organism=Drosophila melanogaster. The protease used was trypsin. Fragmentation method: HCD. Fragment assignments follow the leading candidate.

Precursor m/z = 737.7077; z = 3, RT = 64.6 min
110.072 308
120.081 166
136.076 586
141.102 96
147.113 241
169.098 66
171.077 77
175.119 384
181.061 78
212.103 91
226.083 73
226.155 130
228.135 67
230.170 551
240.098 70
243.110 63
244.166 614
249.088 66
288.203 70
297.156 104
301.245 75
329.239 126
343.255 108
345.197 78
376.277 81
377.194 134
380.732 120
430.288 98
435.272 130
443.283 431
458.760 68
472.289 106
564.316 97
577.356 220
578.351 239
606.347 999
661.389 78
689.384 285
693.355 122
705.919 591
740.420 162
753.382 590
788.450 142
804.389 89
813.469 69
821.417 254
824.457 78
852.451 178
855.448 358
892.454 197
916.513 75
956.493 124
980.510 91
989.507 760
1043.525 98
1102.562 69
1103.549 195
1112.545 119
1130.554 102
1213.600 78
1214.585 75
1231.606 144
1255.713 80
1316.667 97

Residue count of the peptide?
16 residues.

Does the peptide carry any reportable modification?
Yes, record a TMT 6/10/11-plex tag on the N-terminus and oxidation on M4.

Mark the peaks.
y(1): 175.119
y(2): 288.203
y(3): 435.272
y(4): 564.316
y(5): 693.355
y(6): 821.417
y(7): 892.454
y(8): 989.507
y(9): 1103.549
y(10): 1231.606
b(1): 329.239
b(2): 443.283
b(3): 606.347
b(4): 753.382
b(5): 852.451
b(6): 980.510
y(6)-NH3: 804.389
y(10)-H2O: 1213.600
y(10)-NH3: 1214.585
b(4)-CH4SO: 689.384
b(5)-CH4SO: 788.450
b(6)-CH4SO: 916.513
a(1): 301.245
a(3): 578.351
a(5): 824.457
int PA-CO: 141.102
int PA: 169.098
int NP: 212.103
int VQ: 228.135
int QN: 243.110
int PAQ: 297.156
imm. F: 120.081
imm. Y: 136.076
intact tag: 230.170

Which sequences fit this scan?
[+229.1629]-VNYM[+15.9949]VQQNPAQEEFIR (confident, 99%)

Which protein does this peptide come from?
Klaroid protein (koi, A0A0B4KEE4), residues 205 to 220.

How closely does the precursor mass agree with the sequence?
The error is +0.9 ppm, given a calculated m/z of 737.7070.